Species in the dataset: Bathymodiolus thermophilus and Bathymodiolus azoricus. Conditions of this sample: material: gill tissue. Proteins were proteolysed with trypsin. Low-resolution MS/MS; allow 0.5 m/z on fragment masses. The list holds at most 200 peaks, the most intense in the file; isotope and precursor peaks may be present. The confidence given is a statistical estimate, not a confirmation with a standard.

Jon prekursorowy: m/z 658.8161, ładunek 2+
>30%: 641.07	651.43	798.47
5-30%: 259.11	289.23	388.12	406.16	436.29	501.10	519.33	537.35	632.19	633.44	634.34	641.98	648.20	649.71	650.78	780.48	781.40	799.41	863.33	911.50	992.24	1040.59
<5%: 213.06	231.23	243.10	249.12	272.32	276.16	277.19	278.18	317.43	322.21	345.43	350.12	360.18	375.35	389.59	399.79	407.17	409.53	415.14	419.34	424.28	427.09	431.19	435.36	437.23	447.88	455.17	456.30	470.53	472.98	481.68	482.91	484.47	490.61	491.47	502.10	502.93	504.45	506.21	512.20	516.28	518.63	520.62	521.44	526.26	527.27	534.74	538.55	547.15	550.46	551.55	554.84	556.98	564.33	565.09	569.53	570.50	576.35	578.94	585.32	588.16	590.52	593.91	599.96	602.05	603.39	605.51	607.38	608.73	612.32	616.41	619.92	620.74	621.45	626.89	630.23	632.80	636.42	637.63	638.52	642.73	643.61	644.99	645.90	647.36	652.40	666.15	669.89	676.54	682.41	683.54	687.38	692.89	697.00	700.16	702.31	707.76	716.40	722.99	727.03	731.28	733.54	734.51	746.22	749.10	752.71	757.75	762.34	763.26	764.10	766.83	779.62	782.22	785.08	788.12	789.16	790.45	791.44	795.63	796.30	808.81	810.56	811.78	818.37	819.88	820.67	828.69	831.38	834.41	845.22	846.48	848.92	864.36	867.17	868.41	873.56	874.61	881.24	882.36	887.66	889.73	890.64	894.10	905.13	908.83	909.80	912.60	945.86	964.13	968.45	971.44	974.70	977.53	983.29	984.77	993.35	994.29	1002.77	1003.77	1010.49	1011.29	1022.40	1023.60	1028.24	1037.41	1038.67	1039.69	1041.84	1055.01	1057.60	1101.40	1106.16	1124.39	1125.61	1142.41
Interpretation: EFELFNTFNR - 99%
PTMs: none; Theoretical neutral mass: 1315.6197 Da; Error: -1.6 ppm; Cleavages seen: 7 of 9; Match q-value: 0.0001; Observed mass: 1315.618 Da; Residues the ladder does not order: E1-F2, N9-R10
Annotated peaks: a2 at 249.12; b2-H2O at 259.11; b2 at 277.19; y2 at 289.23; b3-H2O at 388.12; b3 at 406.16; b3+i at 407.17; y3 at 436.29; y3+i at 437.23; b4 at 519.33; y4 at 537.35; y4+i at 538.55; y5-NH3 at 634.34; precursor-H2O(2+) at 649.71; y5 at 651.43; y5+i at 652.40; b6-H2O at 762.34; b6 or y6-H2O at 780.48; y6 at 798.47; y6+i at 799.41; b7-H2O at 863.33; y7 at 911.50; y7+i at 912.60; b8-H2O at 1010.49; b8-H2O+i at 1011.29; y8 at 1040.59